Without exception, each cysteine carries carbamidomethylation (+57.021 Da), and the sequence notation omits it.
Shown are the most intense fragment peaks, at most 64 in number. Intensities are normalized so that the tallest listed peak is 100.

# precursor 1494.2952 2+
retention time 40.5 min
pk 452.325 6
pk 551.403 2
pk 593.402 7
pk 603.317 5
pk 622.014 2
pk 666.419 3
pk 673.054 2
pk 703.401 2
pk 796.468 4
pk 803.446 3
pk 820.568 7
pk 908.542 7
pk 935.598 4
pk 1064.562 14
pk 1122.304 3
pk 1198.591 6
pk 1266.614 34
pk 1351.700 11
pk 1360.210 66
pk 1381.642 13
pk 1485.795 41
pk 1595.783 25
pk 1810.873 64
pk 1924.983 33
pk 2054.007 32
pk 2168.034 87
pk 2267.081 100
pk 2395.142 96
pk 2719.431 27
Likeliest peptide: GIVPLIKVDEISQTIDSDNFTVQNSVR
Assignment confidence: 0.90
Modified residues: none; Molecular formula: C130H215N35O45; Calculated mass: 2986.5611 Da; Precursor error: +4.9 ppm; Order taken from the database: G1-I6, E10-I11, S12-Q13, T14-I15, S17-D18, N19-F20, T21-V22, Q23-R27
Annotated peaks:
pk 452.325 6 (int(PLIK))
pk 551.403 2 (unknown)
pk 593.402 7 (b6)
pk 603.317 5 (y5)
pk 622.014 2 (unknown)
pk 666.419 3 (int(PLIKVD))
pk 673.054 2 (unknown)
pk 703.401 2 (unknown)
pk 796.468 4 (unknown)
pk 803.446 3 (y7)
pk 820.568 7 (b8)
pk 908.542 7 (unknown)
pk 935.598 4 (b9)
pk 1064.562 14 (y9)
pk 1122.304 3 (unknown)
pk 1198.591 6 (unknown)
pk 1266.614 34 (y11)
pk 1351.700 11 (unknown)
pk 1360.210 66 (unknown)
pk 1381.642 13 (y12)
pk 1485.795 41 (p-NH3++)
pk 1595.783 25 (y14)
pk 1810.873 64 (y16)
pk 1924.983 33 (unknown)
pk 2054.007 32 (unknown)
pk 2168.034 87 (y19)
pk 2267.081 100 (y20)
pk 2395.142 96 (y21)
pk 2719.431 27 (unknown)

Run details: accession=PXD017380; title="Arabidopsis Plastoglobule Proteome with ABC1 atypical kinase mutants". Origin (species): Arabidopsis thaliana. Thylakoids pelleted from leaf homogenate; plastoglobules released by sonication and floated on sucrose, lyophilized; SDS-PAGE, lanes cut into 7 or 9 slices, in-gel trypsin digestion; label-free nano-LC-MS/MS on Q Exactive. The proteins had been digested by trypsin. Instrument: Q Exactive.